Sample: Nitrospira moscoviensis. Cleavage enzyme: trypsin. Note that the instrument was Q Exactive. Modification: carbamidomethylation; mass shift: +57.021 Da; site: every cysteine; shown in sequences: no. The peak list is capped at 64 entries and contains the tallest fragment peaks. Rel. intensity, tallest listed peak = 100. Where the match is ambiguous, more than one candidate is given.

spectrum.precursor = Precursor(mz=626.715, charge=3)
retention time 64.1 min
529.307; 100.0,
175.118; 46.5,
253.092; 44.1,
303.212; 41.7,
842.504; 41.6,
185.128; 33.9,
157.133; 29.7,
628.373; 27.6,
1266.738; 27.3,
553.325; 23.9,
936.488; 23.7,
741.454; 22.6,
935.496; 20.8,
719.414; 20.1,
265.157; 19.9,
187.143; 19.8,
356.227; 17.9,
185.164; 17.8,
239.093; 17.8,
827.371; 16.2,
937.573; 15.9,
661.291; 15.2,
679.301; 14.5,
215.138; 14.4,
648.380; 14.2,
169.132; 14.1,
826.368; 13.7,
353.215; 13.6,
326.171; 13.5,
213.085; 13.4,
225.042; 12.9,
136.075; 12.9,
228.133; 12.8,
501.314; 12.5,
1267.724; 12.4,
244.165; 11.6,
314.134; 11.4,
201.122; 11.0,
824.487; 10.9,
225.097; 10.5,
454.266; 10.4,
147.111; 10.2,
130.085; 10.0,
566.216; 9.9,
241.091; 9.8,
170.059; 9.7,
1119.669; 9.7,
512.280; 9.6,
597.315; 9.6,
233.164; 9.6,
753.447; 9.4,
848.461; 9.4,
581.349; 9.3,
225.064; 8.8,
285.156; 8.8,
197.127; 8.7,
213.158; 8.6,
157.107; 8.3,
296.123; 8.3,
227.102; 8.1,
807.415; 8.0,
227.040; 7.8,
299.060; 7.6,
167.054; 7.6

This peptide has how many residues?
Peptide length = 17 residues.

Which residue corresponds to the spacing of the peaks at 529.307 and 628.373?
Observed 99.066, residue mass 99.068, matched to valine (V).

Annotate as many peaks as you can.
y1 +R at 175.118, y2 +K at 303.212, y4 +PE at 529.307, y4^2 at 265.157, y5 +V at 628.373, y6 +L at 741.454, y7 +T at 842.504, y11 at 1266.738, b2 +LA at 185.128, b8 at 824.487, b9 +L at 937.573, y1-18 at 157.107, y4-17 at 512.280, b11-18 at 1119.669, a2 at 157.133, internal VP-28 at 169.132, internal LV-28 at 185.164, internal TL-28 at 187.143, internal VP at 197.127, internal LS at 201.122, internal PD at 213.085, internal LV at 213.158, internal TL at 215.138, internal PE at 227.102, internal PDL at 326.171, internal KPDL at 454.266

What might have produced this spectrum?
LALSVKPDLVTLVPEKR
ID confidence: 0.99
Another precursor seems to contribute: DHPDTIFLSEAFTRPK (3+, m/z 625.32): y1 at 147.111, y2 at 244.165, b2 at 253.092, y4 at 501.314, b5 at 566.216, y5 at 648.380, b6 at 679.301, y6 at 719.414, b7 at 826.368, y7 at 848.461, y8 at 935.496